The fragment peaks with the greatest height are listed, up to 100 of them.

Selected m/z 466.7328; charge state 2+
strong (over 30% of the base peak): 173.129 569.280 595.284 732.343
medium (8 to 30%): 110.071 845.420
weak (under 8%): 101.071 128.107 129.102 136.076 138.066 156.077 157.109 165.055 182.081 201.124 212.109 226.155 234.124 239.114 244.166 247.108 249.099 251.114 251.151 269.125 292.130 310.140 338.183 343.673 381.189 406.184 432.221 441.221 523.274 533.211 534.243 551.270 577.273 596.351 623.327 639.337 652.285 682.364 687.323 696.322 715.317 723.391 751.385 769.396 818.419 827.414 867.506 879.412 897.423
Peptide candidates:
1. SLHERQY, 98%
Modifications: none | Elemental formula: C40H61N13O13 | Calculated mass: 931.4512 Da | Order not shown by the fragments: E4-R5
Identified fragments:
immonium Q 101.07
immonium H 110.07
immonium Y 136.08
a2 173.13
y1 182.08
b2 201.12
internal LH 251.15
y2-H2O 292.13
y2 310.14
b3 338.18
internal HERQ 551.27
y4-H2O 577.27
y4 595.28
b5 623.33
y5-NH3 715.32
a6 723.39
y5 732.34
b6 751.39
y6-H2O 827.41
y6 845.42

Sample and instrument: The sample is from Caenorhabditis elegans. Sample details: strain: syp-4::ha(ie29); gfp::cosa-1(meIs8); genotype: HA-tagged SYP-4, GFP-tagged COSA-1; material: meiotic nuclei from germline; time: young adult (48 hours after L1); medium: peptone-enriched nematode growth medium with E. coli OP50; treatment: bait: anti-HA antibody (SYP-4::HA); extract: anti-HA immunoprecipitation, in-gel digestion. Proteins were proteolysed with chymotrypsin.